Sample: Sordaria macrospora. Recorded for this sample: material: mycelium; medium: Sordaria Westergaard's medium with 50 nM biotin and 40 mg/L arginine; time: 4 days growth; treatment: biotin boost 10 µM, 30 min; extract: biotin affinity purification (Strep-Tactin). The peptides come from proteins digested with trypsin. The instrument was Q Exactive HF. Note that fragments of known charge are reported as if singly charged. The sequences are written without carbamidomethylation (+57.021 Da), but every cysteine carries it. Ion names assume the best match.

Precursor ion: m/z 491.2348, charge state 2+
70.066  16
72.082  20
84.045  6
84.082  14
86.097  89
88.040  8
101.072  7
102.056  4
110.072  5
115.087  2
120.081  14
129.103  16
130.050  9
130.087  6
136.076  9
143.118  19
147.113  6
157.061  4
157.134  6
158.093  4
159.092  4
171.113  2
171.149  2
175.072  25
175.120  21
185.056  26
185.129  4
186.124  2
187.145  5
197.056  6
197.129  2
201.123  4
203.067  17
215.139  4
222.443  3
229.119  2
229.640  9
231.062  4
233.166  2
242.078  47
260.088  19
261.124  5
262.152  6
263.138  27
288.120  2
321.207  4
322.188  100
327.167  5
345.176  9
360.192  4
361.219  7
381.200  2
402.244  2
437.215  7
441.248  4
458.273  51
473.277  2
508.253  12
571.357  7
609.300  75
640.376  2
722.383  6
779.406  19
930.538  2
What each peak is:
L/I immonium	86.097
a1	88.040
F immonium	120.081
int. GI-CO	143.118
y1-NH3	158.093
int. GI	171.113
a2	175.072
y1	175.120
b2-H2O	185.056
int. IT-CO	187.145
int. IT-H2O	197.129
b2	203.067
int. IT	215.139
b3-H2O	242.078
b3	260.088
int. TAD	288.120
y2	322.188
y7-H2O++	381.200
y3	437.215
y4	508.253
y5	609.300
y6	722.383
y7	779.406
Best hit: DSGITADFR [99%]
PTMs: none
Chemical formula: C41H64N12O16
Mass error: -1.3 ppm
Explained intensity: 63%
Backbone bonds with an ion: 7 of 8
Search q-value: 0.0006
From protein: 4-amino-5-hydroxymethyl-2-methylpyrimidine phosphate synthase (SMACR_07852, A0A8S8ZRN8)
Position in protein: 96-104
Taxon: Sordaria macrospora
Neutral mass: 980.455 Da
Order not fixed by the main ion series: D1-S2